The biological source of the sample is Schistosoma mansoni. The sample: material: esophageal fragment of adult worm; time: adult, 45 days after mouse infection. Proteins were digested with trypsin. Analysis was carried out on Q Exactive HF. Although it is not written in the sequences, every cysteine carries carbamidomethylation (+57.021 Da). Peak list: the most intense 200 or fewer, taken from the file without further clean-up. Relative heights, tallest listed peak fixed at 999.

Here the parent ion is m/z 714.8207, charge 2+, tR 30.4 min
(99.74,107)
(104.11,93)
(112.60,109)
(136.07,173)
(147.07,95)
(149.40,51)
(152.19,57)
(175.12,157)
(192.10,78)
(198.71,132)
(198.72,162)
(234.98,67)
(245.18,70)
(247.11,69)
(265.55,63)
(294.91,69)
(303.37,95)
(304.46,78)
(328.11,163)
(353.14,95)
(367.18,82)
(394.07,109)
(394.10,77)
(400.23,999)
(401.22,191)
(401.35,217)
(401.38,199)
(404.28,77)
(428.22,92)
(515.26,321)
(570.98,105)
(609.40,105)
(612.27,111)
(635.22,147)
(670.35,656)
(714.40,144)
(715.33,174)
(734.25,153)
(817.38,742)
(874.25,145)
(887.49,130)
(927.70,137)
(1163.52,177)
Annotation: 175.12 y1; 400.23 y3; 515.26 y4; 817.38 y7; 328.11 b3; 612.27 b6
Potential peptides:
  (-17.03)-QDTANVNSTDPQR, 90%
Calculated mass: 1427.6277 Da
Precursor mass error: -0.6 ppm
Intensity explained: 34%
Cleavages seen: 5 of 12
From protein: Putative arf gtpase-activating protein (A0A3Q0KTV1)
Protein positions: 284-296
Species: Schistosoma mansoni